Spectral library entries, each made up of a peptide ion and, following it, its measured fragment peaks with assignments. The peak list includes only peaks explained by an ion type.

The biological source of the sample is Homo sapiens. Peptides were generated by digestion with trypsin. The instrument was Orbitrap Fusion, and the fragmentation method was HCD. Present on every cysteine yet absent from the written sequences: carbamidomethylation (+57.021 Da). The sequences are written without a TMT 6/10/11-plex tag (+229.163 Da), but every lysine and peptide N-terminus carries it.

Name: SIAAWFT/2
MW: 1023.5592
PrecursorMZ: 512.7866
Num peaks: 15
120.065 74 y(1)
120.081 778 Imm-F
159.092 307 Imm-W
230.170 49 tag ion
249.123 114 y(2)-H2O
267.134 94 y(2)
317.202 40 b(1)
402.291 32 a(2)
430.286 96 b(2)
473.328 39 a(3)
501.323 292 b(3)
544.366 74 a(4)
572.360 999 b(4)
730.445 191 a(5)
758.440 358 b(5)
Posterior probability: 98%

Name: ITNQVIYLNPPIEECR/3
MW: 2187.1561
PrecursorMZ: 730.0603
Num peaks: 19
136.076 485 Imm-Y
230.170 262 tag ion
335.150 73 y(2)
343.254 129 b(1)
402.188 90 y(6)^2+
450.716 260 y(7)^2+
558.345 116 b(3)
686.404 733 b(4)
757.482 64 a(5)
785.473 830 b(5)
803.372 373 y(6)
883.401 127 y(7)-NH3
898.557 689 b(6)
900.426 999 y(7)
1014.468 389 y(8)
1061.621 262 b(7)
1127.551 156 y(9)
1290.614 132 y(10)
1403.706 68 y(11)
Posterior probability: 99%

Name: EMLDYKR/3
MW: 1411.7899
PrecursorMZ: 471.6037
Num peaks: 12
136.076 138 Imm-Y
158.092 117 y(1)-NH3
175.119 882 y(1)
230.170 459 tag ion
348.224 999 y(3)^2+
359.213 154 b(1)
490.254 197 b(2)
515.351 86 y(2)-NH3
527.800 97 y(6)^2+
603.338 106 b(3)
619.842 140 b(6)^2+
718.366 656 b(4)
Posterior probability: 90%